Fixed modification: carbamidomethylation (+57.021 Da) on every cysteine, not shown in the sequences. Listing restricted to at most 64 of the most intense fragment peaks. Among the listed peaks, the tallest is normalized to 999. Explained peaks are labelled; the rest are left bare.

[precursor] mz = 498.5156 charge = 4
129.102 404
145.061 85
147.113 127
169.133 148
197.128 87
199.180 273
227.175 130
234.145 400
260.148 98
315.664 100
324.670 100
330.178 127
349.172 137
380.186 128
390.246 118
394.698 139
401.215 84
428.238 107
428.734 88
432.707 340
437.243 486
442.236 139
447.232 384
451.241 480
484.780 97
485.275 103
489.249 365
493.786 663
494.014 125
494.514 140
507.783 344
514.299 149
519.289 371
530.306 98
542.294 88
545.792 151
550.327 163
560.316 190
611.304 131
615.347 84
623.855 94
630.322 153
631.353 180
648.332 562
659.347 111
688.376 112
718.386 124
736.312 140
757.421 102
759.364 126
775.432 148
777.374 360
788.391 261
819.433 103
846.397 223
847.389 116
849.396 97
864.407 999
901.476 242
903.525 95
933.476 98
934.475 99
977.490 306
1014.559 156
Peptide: no confident match

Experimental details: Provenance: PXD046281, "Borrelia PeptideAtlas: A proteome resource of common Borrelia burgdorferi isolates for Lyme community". Biological source: Borreliella burgdorferi. Conditions of this sample: run type: fraction series; strain: B31-5A4; extract: total proteome, high pH reversed-phase fractionation; fraction: fraction 8.